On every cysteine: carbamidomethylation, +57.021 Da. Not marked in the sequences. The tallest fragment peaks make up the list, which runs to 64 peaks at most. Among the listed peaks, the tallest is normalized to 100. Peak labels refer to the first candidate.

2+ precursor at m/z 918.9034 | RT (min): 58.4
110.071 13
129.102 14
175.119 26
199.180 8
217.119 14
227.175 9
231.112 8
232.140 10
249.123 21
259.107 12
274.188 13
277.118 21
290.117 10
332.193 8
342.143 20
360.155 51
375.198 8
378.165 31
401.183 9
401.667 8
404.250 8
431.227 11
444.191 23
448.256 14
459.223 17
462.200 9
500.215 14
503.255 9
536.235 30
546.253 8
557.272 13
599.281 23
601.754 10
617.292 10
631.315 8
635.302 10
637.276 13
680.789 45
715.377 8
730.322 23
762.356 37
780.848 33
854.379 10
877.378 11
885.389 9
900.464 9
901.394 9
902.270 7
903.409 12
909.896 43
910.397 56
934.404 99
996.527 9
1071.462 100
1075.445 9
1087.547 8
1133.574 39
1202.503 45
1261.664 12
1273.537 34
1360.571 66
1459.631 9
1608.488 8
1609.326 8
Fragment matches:
| m/z | ion |
|---|---|
| 175.119 | y1 +R |
| 375.198 | y3 +AE |
| 503.255 | y4 +Q |
| 631.315 | y5 +Q |
| 762.356 | y6 +M |
| 877.378 | y7 +D |
| 934.404 | y8 +G |
| 1071.462 | y9 +H |
| 536.235 | y9^2 |
| 1202.503 | y10 +M |
| 601.754 | y10^2 |
| 1273.537 | y11 +A |
| 637.276 | y11^2 |
| 1360.571 | y12 +S |
| 680.789 | y12^2 |
| 1459.631 | y13 +V |
| 730.322 | y13^2 |
| 780.848 | y14^2 +T |
| 854.379 | y15^2 +F |
| 277.118 | b2 +EF |
| 378.165 | b3 +T |
| 635.302 | b6 +VSA |
| 903.409 | b8 +MH |
| 1075.445 | b10 +GD |
| 259.107 | b2-H2O |
| 360.155 | b3-H2O |
| 459.223 | b4-H2O |
| 546.253 | b5-H2O |
| 617.292 | b6-H2O |
| 885.389 | b8-H2O |
| 249.123 | a2 |
| 909.896 | precursor-H2O^2 |
| 910.397 | precursor-NH3^2 |
| 290.117 | internal-SAM |
| 110.071 | H immonium |
Match: EFTVSAMHGDMQQAER (0.99)
Modified residues: none | Monoisotopic mass: 1835.7931 Da | Mass error: -0.4 ppm | Explained intensity: 73% | Cleavages seen: 14 of 15 | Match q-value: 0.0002 | From protein: ATP-dependent RNA helicase eIF4A (A0A0F7SUW9) | Location: 285-300 | Organism: Phaffia rhodozyma | Measured neutral mass: 1835.792 Da | Order not fixed by the main ion series: A14-E15

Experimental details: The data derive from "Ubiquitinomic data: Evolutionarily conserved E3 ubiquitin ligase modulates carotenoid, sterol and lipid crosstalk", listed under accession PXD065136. The sample was obtained from Phaffia rhodozyma. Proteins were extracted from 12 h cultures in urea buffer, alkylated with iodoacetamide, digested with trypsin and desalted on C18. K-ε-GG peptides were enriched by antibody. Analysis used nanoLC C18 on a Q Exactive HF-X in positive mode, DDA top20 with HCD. The sample: strain: CBS 6938; genotype: wild type; material: cells; time: 12 h culture; extract: K-ε-GG ubiquitin remnant peptide enrichment. Cleaved with trypsin. Acquired on Q Exactive HF-X with HCD.